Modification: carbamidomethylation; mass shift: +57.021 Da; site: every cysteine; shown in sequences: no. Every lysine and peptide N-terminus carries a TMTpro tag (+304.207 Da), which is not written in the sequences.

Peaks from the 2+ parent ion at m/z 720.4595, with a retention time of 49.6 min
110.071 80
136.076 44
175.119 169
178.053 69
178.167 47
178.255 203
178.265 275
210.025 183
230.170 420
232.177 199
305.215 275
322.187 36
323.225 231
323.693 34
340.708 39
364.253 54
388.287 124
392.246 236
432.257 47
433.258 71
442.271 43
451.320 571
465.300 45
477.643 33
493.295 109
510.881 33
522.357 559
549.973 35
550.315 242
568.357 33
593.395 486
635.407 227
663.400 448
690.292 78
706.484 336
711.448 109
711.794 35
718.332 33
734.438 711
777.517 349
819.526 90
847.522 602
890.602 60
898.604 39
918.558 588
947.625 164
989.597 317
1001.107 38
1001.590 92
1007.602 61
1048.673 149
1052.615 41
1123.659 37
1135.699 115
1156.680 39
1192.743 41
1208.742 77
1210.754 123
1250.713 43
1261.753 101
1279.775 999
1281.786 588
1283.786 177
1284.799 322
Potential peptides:
#1 STGLALAAK	very high
Mods: only the fixed ones | Elemental formula: C52[13C]14H116N12[15N]4O18 | Error: +2.8 ppm | Explained intensity: 55% | Bond coverage: 8 of 8 | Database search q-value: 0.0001 | Source protein: Myosin light chain kinase 3 (Mylk3, Q3UIZ8) | Protein's organism: Mus musculus | Precursor neutral mass: 1438.904 Da | Stretches of unproven order: none
Marked peaks: tag ion at 305.215, a1 at 364.253, b1 at 392.246, y1 at 451.320, a2 at 465.300, b2 at 493.295, y2 at 522.357, b3 at 550.315, y3 at 593.395, a4 at 635.407, b4 at 663.400, y4 at 706.484, precursor-H2O++ at 711.448, b5 at 734.438, y5 at 777.517, a6 at 819.526, b6 at 847.522, y6 at 890.602, b7 at 918.558, y7 at 947.625, b8 at 989.597, y8 at 1048.673

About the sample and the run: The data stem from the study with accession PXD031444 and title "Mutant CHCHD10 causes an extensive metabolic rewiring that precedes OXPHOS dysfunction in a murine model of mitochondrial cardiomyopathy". Taxon: Mus musculus. Experimental condition: material: heart. Proteins were proteolysed with trypsin. Acquired on Orbitrap Fusion Lumos with HCD.